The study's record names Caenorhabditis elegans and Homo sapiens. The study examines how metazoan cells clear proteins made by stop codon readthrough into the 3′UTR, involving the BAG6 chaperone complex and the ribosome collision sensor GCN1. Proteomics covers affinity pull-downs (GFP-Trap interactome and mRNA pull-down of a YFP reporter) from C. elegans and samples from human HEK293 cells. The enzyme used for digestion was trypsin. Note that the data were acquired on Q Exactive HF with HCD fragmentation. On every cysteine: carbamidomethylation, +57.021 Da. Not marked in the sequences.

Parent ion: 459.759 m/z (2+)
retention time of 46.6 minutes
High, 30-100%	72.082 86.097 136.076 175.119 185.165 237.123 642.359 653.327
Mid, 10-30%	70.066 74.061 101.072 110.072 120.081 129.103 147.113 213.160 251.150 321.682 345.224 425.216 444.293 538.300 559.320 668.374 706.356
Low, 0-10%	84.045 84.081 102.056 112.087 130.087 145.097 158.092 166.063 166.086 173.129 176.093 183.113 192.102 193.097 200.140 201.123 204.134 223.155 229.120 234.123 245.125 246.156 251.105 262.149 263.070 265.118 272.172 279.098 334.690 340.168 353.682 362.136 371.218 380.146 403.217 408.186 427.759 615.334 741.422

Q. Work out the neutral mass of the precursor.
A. The m/z less the proton mass (1.00728), all multiplied by 2, is 917.503 Da.

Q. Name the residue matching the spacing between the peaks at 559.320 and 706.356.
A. Delta = 147.036; match: methionine (M) with oxidation (residue mass 147.035).

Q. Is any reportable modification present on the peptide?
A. Yes, this peptide carries oxidation on M3.

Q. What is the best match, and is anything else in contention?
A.
#1 LVM[Oxidation]DVVAR [99%]

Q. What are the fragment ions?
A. imm. V = 72.08; imm. L/I = 86.10; imm. R-NH3 = 112.09; y1-NH3 = 158.09; y1 = 175.12; a2 = 185.17; b2 = 213.16; y2 = 246.16; y6-CH4SO++ = 321.68; y3 = 345.22; y6++ = 353.68; VM[Oxidation]D internal = 362.14; y7-CH4SO++ = 371.22; y7++ = 403.22; prec-CH4SO++ = 427.76; y4 = 444.29; y5 = 559.32; y6-CH4SO = 642.36; y6 = 706.36; y7-CH4SO = 741.42

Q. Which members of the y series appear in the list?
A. y1, y2, y3, y4, y5, y6 and y7.